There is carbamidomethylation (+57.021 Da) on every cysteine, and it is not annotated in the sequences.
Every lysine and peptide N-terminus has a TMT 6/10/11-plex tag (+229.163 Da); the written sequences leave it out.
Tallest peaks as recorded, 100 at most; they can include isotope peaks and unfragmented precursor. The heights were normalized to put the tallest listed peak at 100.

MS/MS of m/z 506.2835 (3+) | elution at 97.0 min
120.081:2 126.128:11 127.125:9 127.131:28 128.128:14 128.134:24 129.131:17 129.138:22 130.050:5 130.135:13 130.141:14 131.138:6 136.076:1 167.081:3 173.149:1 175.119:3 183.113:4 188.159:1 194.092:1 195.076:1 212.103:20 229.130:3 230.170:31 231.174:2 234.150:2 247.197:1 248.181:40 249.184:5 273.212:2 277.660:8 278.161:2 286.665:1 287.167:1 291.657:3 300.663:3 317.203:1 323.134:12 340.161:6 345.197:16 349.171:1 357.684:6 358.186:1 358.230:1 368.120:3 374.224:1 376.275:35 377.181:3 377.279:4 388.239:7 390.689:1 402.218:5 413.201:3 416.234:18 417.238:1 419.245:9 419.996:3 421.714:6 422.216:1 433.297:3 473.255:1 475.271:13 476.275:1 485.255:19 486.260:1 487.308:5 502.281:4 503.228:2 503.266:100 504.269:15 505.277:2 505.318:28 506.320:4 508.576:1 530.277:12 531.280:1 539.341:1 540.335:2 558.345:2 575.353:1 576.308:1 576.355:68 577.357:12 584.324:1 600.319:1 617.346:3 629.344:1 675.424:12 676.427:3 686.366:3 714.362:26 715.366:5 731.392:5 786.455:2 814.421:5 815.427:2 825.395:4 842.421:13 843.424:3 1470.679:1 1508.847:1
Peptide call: DASPNQVAEK
Confidence in the match: firm, 99%
Mods: only the fixed ones; Chemical formula: C59[13C]8H111N15[15N]2O22; Monoisotopic mass: 1515.8299 Da; Explained intensity: 73%; Protein: ER membrane protein complex subunit 8 (EMC8, O43402); Protein positions: 101-110; Taxon: Homo sapiens; Order not fixed by the main ion series: A8-E9
Marked peaks: 126.128 tag reporter, 127.125 tag reporter, 127.131 tag reporter, 128.128 tag reporter, 128.134 tag reporter, 129.131 tag reporter, 129.138 tag reporter, 130.135 tag reporter, 130.141 tag reporter, 131.138 tag reporter, 212.103 PN internal, 230.170 cleaved tag, 231.174 cleaved tag isotope, 317.203 a1, 340.161 PNQ internal, 345.197 b1, 376.275 y1, 377.279 y1 isotope, 388.239 a2, 416.234 b2, 417.238 b2 isotope, 475.271 a3, 476.275 a3 isotope, 485.255 b3-H2O, 486.260 b3-H2O isotope, 487.308 y2-H2O, 503.266 b3, 504.269 b3 isotope, 505.277 b3 2nd isotope, 558.345 y3-H2O, 576.355 y3, 577.357 y3 isotope, 600.319 b4, 675.424 y4, 676.427 y4 isotope, 686.366 a5, 714.362 b5, 715.366 b5 isotope, 786.455 y5-NH3, 814.421 a6, 815.427 a6 isotope, 825.395 b6-NH3, 842.421 b6, 843.424 b6 isotope

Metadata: Origin (species): Homo sapiens. The sample: material: lung tissue; clinical group: never-smoker lung adenocarcinoma without EGFR or ALK alteration; extract: tryptic peptides, high-pH reversed-phase fraction, global proteome; fraction: 21. Digested with trypsin. Spectra were recorded on Q Exactive using HCD fragmentation.